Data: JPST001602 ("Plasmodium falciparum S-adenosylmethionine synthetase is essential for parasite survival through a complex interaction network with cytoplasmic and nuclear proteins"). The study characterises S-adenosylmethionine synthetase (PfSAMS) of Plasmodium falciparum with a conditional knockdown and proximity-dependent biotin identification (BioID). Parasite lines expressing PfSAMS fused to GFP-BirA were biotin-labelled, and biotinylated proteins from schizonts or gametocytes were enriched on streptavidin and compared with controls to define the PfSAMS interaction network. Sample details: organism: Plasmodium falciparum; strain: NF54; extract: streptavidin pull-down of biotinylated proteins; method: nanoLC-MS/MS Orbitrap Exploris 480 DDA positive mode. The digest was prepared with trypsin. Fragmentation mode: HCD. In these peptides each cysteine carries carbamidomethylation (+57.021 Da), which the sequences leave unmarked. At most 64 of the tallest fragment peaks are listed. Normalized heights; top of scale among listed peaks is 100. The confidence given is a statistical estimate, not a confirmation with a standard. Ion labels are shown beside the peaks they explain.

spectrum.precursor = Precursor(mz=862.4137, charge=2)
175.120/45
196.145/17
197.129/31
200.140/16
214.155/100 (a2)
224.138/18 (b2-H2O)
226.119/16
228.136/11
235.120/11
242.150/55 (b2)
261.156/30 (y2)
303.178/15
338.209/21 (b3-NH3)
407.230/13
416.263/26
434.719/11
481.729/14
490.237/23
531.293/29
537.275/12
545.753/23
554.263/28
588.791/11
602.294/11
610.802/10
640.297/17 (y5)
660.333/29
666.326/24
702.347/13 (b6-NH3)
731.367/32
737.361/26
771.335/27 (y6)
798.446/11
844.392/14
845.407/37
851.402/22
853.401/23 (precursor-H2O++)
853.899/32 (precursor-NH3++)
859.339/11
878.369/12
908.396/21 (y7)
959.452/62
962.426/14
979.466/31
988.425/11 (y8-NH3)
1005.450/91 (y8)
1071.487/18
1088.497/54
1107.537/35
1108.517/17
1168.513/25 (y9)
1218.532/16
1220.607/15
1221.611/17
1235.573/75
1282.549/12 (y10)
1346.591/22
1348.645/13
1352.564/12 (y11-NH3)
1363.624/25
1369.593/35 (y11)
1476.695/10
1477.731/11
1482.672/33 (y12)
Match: QILSNYPHMSYENK
Confidence: 99%
Monoisotopic mass: 1722.8036 Da | Error: +5.4 ppm | Intensity explained: 36% | Bonds covered: 9 of 13 | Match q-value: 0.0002 | Neutral mass: 1722.813 Da
Likely co-fragmented peptide: GTQLHEANQQLQFENNAEDLQR/3 at m/z 861.75, with 175.120 [y1], 303.178 [y2], 416.263 [y3], 531.293 [y4], 660.333 [y5], 666.326 [b6], 731.367 [y6], 737.361 [b7], 851.402 [b8], 959.452 [y8], 979.466 [b9], 1088.497 [y9], 1220.607 [b11], 1235.573 [y10], 1363.624 [y11]